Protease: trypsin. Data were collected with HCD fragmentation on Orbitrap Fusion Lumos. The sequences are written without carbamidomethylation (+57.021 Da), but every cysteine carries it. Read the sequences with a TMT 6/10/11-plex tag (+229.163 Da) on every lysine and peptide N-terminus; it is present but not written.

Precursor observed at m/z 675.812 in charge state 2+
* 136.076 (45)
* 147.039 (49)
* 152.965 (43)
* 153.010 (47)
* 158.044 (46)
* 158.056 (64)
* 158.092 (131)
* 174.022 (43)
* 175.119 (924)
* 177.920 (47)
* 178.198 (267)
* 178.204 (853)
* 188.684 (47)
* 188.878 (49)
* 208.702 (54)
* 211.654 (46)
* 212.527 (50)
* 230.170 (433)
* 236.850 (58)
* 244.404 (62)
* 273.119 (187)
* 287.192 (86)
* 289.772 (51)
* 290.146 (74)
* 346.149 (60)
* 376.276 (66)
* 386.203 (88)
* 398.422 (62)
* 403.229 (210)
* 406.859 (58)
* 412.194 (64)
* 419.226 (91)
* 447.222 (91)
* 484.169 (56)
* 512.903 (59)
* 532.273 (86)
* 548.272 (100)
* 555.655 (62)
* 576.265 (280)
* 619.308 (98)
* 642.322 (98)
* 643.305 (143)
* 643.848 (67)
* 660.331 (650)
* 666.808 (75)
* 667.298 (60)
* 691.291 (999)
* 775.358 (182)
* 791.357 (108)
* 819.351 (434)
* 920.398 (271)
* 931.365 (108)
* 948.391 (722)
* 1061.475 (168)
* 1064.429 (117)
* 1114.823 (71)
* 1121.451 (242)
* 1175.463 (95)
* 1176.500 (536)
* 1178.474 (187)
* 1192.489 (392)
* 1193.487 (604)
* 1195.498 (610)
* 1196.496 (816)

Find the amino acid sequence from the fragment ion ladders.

Taking the precursor at m/z 675.812 with its charge of 2+, we get a neutral mass of 1349.609 Da.

y series, read from the C-terminus, beginning at water plus a proton (19.018):
y1 175.119: +156.101 = R
y2 290.146: +115.027 = D
y3 403.229: +113.083 = L/I
y4 532.273: +129.044 = E
y5 660.331: +128.058 = Q
y6 775.358: +115.027 = D
y8 1064.429: +289.071 = tentatively C(+57.02) + E, order unknown
How far from the last y ion to MH+? 286.19 = G with the terminal +229.16

b-ion ladder, read starting at the N-terminus, from a single proton (1.007):
b1 287.192: +286.185 = G with the terminal +229.16
b2 447.222: +160.030 = C(+57.02)
b3 576.265: +129.043 = E
b4 691.291: +115.026 = D
b5 819.351: +128.060 = Q
b6 948.391: +129.040 = E
b7 1061.475: +113.084 = L/I
b8 1176.500: +115.025 = D
From the final b ion to the whole peptide (MH+ minus water): 156.11 = R

Sequence matched: GCEDQELDR (theoretical mass 1349.608 Da). The masses do not tell L from I, so that choice is not read from the ladders.

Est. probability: 99%
Assigned peaks: 158.092 y1-NH3 | 175.119 y1 | 230.170 whole tag | 273.119 y2-NH3 | 287.192 b1 | 290.146 y2 | 386.203 y3-NH3 | 403.229 y3 | 419.226 a2 | 447.222 b2 | 532.273 y4 | 548.272 a3 | 576.265 b3 | 642.322 y5-H2O | 643.305 y5-NH3 | 660.331 y5 | 666.808 precursor-H2O++ | 667.298 precursor-NH3++ | 691.291 b4 | 775.358 y6 | 791.357 a5 | 819.351 b5 | 920.398 a6 | 931.365 b6-NH3 | 948.391 b6 | 1061.475 b7 | 1064.429 y8 | 1176.500 b8